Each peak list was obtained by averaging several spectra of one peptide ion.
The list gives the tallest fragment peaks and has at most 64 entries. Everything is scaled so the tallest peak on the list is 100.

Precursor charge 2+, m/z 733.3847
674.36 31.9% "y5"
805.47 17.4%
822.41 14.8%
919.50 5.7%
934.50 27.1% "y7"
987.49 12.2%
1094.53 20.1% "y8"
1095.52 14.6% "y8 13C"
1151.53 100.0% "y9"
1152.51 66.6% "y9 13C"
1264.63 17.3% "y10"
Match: NSIGC[Carbamidomethyl]LFWLLSR
Est. probability: 0.90
PTMs: carbamidomethylation on C5; Monoisotopic mass: 1464.7548 Da; Matched intensity: 85%; Bonds covered: 5 of 11

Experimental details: Sample species: Zea mays. The fragmentation method was HCD. Fragment tolerance: 0.5 m/z.